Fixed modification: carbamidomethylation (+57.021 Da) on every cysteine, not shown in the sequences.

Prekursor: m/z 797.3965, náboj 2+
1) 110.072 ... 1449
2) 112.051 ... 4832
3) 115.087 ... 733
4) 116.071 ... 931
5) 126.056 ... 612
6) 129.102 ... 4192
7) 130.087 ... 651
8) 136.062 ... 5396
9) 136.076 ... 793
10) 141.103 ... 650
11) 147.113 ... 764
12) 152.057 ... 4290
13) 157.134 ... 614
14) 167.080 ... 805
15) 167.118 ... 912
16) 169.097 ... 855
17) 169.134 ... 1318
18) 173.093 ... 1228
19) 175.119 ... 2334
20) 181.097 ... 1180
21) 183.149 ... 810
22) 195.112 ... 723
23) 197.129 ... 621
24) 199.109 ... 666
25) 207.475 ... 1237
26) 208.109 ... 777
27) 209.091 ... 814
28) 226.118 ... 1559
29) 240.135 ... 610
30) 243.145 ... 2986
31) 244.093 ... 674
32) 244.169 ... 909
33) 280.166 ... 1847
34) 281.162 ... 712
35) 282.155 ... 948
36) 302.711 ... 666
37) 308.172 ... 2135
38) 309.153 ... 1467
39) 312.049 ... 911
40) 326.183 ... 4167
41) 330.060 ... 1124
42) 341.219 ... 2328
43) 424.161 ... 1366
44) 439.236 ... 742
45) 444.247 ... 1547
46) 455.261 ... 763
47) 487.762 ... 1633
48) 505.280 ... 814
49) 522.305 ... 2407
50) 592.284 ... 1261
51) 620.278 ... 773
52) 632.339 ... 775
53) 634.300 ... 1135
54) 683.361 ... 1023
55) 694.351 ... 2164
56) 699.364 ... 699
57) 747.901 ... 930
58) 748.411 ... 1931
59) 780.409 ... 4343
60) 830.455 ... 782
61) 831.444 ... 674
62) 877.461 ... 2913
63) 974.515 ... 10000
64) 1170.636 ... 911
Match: KNT[Phospho]PVPPPPMGGPPK, 99%
Modified residues: phosphorylation on T3
Chemical formula: C69H113N18O21PS
Calculated mass: 1592.7786 Da
Error: -0.1 ppm
Explained intensity: 50%
Cleavages seen: 10 of 14
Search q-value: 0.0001
Precursor neutral mass: 1592.778 Da
Fragment matches:
129.10,y1-H2O
130.09,y1-NH3
147.11,y1
167.12,internal PP-CO
169.13,internal PV-CO
195.11,internal PP
197.13,internal PV
226.12,b2-NH3
243.15,b2
244.17,y2
326.18,b3-H3PO4
341.22,y3
424.16,b3
439.24,y9(2+)
455.26,y5
487.76,y10(2+)
522.31,b5-H3PO4
592.28,a5
620.28,b5
683.36,y7
748.41,precursor-H3PO4(2+)
780.41,y8
877.46,y9
974.52,y10
1170.64,y12

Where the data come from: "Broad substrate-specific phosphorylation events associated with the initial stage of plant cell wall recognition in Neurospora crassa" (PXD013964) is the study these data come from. Sample organism: Neurospora crassa. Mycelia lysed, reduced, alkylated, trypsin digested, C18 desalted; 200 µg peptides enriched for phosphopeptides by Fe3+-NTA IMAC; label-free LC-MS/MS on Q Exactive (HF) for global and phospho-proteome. Recorded for this sample: strain: FGSC 2489; genotype: wild type; medium: Vogel's salts, pre-grown on 2% sucrose; treatment: cellobiose; dose: 0.5%; time: 2 minute; extract: IMAC phosphopeptide enrichment. enzyme=trypsin.